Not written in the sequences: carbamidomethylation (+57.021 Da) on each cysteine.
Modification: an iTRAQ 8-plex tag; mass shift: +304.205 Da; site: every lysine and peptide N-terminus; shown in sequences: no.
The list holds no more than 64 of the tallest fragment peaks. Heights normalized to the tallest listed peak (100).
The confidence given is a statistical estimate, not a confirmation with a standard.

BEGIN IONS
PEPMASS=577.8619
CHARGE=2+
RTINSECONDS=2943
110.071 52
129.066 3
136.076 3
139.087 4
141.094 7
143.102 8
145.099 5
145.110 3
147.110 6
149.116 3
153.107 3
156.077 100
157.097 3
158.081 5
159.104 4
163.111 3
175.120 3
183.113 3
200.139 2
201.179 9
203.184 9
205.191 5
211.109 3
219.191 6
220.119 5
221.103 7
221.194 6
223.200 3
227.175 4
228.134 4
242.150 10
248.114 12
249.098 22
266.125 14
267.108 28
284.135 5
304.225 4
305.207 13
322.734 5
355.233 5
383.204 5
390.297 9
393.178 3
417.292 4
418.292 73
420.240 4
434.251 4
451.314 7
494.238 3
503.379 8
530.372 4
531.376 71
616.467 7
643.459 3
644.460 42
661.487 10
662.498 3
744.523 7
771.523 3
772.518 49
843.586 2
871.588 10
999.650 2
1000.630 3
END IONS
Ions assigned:
* 156.08 = y1 +H
* 284.14 = y2 +Q
* 383.20 = y3 +V
* 418.29 = b1 +L
* 531.38 = b2 +L
* 644.46 = b3 +L
* 772.52 = b4 +Q
* 871.59 = b5 +V
* 999.65 = b6 +Q
* 266.13 = y2-H2O
* 267.11 = y2-NH3
* 494.24 = y4-NH3
* 390.30 = a1
* 503.38 = a2
* 616.47 = a3
* 744.52 = a4
* 200.14 = internal-QV-CO
* 227.18 = internal-LL
* 228.13 = internal-QV
* 242.15 = internal-LQ
* 355.23 = internal-LLQ
* 110.07 = imm. H
Leading candidate: LLLQVQH
Chance of being right: 98%
Modifications: only the fixed ones; Precursor mass error: -2.9 ppm; Intensity explained: 70%; Bond coverage: 6 of 6; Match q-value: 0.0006; Precursor neutral mass: 1153.709 Da; Termini: one end was not made by the enzyme; Order not shown by the fragments: none

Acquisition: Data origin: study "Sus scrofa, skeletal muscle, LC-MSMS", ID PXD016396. Sampled organism(s): Sus scrofa domesticus. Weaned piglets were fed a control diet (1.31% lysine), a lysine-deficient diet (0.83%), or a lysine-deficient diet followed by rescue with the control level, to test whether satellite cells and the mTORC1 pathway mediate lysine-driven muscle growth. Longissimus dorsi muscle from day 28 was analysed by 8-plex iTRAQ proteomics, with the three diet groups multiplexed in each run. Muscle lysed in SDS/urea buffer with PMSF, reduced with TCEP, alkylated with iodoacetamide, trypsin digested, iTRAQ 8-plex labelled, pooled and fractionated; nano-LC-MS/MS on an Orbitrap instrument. Recorded for this sample: run type: fraction series; strain: Duroc x Landrace x Large White crossbred; material: longissimus dorsi skeletal muscle; multiplexed diets: control (1.31% lysine), lysine deficiency (0.83% lysine), lysine rescue, pooled reference; fraction: 8. Digestion protease: trypsin. Instrument: Orbitrap Fusion, HCD.